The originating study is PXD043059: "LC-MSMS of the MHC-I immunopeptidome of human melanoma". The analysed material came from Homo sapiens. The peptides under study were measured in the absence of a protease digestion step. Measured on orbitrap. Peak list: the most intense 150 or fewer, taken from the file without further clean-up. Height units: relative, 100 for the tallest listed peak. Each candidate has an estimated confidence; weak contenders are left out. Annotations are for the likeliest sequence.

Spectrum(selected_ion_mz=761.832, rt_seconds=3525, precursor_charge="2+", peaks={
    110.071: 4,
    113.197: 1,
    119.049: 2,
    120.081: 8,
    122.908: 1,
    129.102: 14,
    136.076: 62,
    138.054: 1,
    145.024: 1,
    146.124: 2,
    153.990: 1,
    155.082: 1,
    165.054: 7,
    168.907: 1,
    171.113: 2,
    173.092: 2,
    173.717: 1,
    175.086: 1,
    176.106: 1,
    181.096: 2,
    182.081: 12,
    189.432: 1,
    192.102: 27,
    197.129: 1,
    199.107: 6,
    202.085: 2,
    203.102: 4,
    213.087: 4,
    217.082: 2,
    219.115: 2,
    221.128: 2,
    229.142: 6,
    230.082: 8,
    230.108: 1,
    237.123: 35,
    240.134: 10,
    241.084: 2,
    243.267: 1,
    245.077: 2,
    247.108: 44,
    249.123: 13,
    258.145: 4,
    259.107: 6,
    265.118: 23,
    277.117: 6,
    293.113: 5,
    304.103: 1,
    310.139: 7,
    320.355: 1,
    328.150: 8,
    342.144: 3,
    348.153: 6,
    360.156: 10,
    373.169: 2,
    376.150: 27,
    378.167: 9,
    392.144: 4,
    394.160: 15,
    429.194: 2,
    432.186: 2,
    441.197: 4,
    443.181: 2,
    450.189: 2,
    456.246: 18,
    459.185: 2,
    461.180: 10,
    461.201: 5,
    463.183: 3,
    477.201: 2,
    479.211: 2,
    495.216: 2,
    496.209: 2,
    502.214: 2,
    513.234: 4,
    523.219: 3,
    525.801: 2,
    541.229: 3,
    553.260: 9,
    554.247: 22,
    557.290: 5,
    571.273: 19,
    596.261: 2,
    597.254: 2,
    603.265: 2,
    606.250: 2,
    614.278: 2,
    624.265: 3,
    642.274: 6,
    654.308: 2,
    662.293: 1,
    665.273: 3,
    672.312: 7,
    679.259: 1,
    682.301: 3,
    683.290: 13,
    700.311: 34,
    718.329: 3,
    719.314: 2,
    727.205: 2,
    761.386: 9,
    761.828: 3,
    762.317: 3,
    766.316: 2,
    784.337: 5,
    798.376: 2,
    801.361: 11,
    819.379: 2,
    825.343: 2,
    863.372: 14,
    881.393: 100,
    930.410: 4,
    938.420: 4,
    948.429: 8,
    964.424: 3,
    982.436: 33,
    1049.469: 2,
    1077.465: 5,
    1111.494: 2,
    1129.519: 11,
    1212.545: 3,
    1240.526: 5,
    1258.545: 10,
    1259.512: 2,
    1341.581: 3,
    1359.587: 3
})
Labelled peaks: 182.08 is y1+, 554.25 is y4+, 683.29 is y5+, 784.34 is y6+, 881.39 is y7+, 441.20 is y7++, 982.44 is y8+, 1129.52 is y9+, 1258.55 is y10+, 1359.59 is y11+, 265.12 is b2+, 394.16 is b3+, 541.23 is b4+, 642.27 is b5+, 1212.55 is b10+, 1341.58 is b11+, 293.11 is y2-H2O+, 665.27 is y5-H2O+, 766.32 is y6-H2O+, 863.37 is y7-H2O+, 432.19 is y7-H2O++, 964.42 is y8-H2O+, 1111.49 is y9-H2O+, 1240.53 is y10-H2O+, 247.11 is b2-H2O+, 376.15 is b3-H2O+, 523.22 is b4-H2O+, 624.27 is b5-H2O+, 662.29 is b11-H2O++, 237.12 is a2+, 513.23 is a4+, 614.28 is a5+, 761.83 is p++, 171.11 is int. TP-CO, 181.10 is int. TP-H2O, 199.11 is int. TP, 217.08 is int. DE-CO, 221.13 is int. FT-CO, 240.13 is int. EK-H2O, 245.08 is int. DE, 249.12 is int. FT, 258.15 is int. EK, 259.11 is int. EF-H2O, 277.12 is int. EF, 310.14 is int. PTE-H2O, 328.15 is int. PTE, 360.16 is int. TEF-H2O, 373.17 is int. EKD, 378.17 is int. TEF, 456.25 is int. PTEK, 479.21 is int. TEFT, 502.21 is int. EKDE, 571.27 is int. PTEKD, 700.31 is int. PTEKDE, 120.08 is imm(F), 136.08 is imm(Y)
Rank 1: YTEFTPTEKDEY
Confidence in the match: firm
PTMs: none; Theoretical neutral mass: 1521.6511 Da; Source protein: Beta-2-microglobulin (B2M, P61769); Taxon: Homo sapiens; Order not shown by the fragments: K9-D10